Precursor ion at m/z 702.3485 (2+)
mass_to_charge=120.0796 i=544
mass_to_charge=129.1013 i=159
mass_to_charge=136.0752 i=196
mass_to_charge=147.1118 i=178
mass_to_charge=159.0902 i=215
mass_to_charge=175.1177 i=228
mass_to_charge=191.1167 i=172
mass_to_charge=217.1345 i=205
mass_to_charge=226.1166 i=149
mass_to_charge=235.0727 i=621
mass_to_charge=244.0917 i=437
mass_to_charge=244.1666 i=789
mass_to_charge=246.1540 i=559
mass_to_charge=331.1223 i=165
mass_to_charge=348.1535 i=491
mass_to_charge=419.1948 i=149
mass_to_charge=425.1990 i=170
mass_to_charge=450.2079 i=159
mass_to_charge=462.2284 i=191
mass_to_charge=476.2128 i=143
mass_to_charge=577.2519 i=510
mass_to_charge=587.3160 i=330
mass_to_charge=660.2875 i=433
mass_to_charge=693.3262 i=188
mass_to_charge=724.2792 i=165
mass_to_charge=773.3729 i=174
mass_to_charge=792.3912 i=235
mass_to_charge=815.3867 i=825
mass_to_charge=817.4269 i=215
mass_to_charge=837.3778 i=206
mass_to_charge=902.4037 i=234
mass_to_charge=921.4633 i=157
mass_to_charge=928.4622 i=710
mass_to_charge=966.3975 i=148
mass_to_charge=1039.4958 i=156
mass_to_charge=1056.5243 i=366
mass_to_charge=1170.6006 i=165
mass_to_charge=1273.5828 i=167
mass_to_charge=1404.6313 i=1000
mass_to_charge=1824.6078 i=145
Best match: M[Oxidation]SLQLYQVDYK
Posterior probability: 0.99
Theoretical neutral mass: 1402.6803 Da
Backbone bonds with an ion: 6 of 10
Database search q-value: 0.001
Order not shown by the fragments: M1-S2, Y6-V8, D9-Y10
Ions assigned:
- y1, 147.1118
- y3, 425.1990
- y6, 815.3867
- y7, 928.4622
- y8, 1056.5243
- b2, 235.0727
- b3, 348.1535
- b4, 476.2128
- y1-H2O, 129.1013
- y8-NH3, 1039.4958
- immonium Y, 136.0752

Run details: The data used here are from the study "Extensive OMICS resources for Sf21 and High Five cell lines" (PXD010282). The study covers Spodoptera frugiperda and Trichoplusia ni. Recorded for this sample: strain: High Five; material: cells; extract: tryptic peptides, high pH reversed-phase prefractionated; method: MaxQuant Andromeda peak list, HCD FTMS. Protease used: trypsin. Fragment peaks have been charge-reduced to 1+ wherever their charge could be determined.